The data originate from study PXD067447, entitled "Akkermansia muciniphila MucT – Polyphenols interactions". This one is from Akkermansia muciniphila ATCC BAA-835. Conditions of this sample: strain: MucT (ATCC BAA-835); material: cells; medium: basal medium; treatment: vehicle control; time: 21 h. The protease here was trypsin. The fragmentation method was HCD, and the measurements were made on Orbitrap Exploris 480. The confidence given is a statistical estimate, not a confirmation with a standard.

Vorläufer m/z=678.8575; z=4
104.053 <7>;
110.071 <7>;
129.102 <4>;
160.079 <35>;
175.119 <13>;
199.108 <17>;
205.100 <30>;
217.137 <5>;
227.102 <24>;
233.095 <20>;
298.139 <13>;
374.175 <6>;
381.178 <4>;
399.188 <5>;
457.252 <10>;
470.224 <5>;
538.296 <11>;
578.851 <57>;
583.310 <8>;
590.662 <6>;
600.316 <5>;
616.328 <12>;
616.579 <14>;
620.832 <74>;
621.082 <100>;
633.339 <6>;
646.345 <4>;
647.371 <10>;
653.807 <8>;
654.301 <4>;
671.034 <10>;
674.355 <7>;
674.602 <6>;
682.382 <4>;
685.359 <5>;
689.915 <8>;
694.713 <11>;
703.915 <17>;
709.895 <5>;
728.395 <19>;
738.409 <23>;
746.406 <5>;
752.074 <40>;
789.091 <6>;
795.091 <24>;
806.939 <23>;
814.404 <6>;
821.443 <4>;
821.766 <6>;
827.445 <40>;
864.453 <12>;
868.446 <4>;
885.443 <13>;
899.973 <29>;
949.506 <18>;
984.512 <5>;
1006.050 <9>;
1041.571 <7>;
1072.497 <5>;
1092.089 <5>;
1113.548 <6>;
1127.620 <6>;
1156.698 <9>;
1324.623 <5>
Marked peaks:
104.053,Imm-M
110.071,Imm-H
175.119,y1
199.108,TP internal
205.100,a2
227.102,PE internal
233.095,b2
298.139,PEA internal
399.188,TPEA internal
470.224,PEATA internal
538.296,y14+++
578.851,y10++
583.310,PEATAL internal
600.316,y16+++
620.832,y23++++
621.082,y23++++ 13C
633.339,y17+++
671.034,y18+++
674.355,prec-H2O++++
674.602,prec-NH3++++
694.713,y19+++
709.895,y12++
728.395,y20+++
738.409,y13++
752.074,y21+++
795.091,y22+++
806.939,y14++
827.445,y23+++
864.453,y15++
899.973,y16++
949.506,y17++
1006.050,y18++
1041.571,y19++
1092.089,y20++
1156.698,y10
Best match: MTPEATALVADHGFDPVYGARPLKR
Estimated probability: 99%
Chemical formula: C121H190N34O35S
Theoretical neutral mass: 2711.3854 Da
Cleavages seen: 14 of 24
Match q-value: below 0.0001
Source protein: Chaperone protein ClpB (clpB, B2UQD4)
Protein positions: 795-819
Protein's organism: Akkermansia muciniphila
Precursor neutral mass: 2711.401 Da
Probably co-isolated: LMEVAELDPQGR (2+, m/z 679.34): b3 374.175, y4 457.252, y6 685.359, y7 814.404, y8 885.443, y9 984.512, y10 1113.548